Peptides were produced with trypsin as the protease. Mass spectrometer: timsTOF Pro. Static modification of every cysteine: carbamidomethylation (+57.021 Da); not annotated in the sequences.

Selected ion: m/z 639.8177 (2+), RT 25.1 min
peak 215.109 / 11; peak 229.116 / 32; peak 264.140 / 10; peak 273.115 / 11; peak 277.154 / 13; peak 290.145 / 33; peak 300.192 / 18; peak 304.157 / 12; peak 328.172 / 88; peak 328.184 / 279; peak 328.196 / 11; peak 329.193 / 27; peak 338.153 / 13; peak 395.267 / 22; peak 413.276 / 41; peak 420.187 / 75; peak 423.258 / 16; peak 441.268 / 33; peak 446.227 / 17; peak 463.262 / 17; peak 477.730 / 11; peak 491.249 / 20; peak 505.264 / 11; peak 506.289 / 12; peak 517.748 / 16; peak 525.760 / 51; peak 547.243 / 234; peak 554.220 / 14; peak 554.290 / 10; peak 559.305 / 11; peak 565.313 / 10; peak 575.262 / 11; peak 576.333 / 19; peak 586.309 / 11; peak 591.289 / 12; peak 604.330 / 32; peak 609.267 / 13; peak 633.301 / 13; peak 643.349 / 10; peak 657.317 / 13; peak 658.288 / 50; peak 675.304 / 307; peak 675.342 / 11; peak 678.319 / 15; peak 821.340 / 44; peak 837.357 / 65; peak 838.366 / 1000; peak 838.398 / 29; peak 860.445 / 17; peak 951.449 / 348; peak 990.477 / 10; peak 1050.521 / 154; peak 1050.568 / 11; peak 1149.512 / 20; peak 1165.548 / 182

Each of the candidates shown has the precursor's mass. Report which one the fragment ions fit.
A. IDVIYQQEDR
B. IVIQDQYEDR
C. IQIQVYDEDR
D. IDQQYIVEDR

A.

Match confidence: very high, 99%
Peak labels: {"b2": 229.116, "y2-NH3": 273.115, "int IY": 277.154, "y2": 290.145, "a3": 300.192, "b3": 328.184, "y5++": 338.153, "a4": 413.276, "int YQQ": 420.187, "b4-H2O": 423.258, "b4": 441.268, "int DVIY": 491.249, "y8++": 525.760, "y4": 547.243, "a5": 576.333, "b5-H2O": 586.309, "b5": 604.330, "y5": 675.304, "y6-NH3": 821.340, "y6": 838.366, "b7": 860.445, "y7": 951.449, "y8": 1050.521, "y9": 1165.548}